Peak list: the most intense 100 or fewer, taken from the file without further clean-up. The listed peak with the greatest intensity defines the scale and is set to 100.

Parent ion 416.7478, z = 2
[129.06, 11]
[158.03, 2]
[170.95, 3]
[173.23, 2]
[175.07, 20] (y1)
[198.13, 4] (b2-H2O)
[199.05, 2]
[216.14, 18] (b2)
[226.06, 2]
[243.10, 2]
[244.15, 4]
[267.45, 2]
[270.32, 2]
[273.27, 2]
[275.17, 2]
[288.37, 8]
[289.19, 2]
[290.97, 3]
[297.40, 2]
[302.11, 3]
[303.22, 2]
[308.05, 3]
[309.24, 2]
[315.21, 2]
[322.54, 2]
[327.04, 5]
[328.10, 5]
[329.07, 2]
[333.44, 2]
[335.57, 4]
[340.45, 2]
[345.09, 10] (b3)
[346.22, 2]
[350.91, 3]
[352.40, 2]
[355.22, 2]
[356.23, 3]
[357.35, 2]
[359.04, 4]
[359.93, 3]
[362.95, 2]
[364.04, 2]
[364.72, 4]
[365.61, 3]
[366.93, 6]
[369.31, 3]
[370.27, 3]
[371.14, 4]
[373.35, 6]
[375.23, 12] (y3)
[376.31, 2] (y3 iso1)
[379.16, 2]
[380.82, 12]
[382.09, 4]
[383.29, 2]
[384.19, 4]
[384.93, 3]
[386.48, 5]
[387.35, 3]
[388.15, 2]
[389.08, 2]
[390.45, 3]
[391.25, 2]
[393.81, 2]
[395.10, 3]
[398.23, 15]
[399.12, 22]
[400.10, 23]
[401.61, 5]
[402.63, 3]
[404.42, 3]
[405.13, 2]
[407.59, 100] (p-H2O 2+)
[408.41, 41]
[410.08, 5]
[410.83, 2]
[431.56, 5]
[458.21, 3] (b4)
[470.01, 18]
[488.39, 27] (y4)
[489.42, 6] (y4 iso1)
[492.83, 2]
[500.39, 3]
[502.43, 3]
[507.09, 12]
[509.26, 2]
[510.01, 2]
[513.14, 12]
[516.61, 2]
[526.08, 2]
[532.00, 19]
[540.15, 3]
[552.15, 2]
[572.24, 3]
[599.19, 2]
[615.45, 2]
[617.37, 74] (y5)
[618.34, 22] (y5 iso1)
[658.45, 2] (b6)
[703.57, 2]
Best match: SKEITVR
Confidence: favoured, 65%
Neutral mass: 831.481 Da

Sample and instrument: The specimen is from Homo sapiens. Isolated adhesion complexes digested to peptides; nanoACQUITY UPLC with 0.1% formic acid/acetonitrile gradient, LTQ-Orbitrap XL, Orbitrap MS at 30,000 resolution, top-12 ion trap MS/MS, dynamic exclusion. Recorded for this sample: strain: BT474; material: isolated integrin-associated adhesion complexes. The fragment scans are low resolution (about ±0.5 m/z).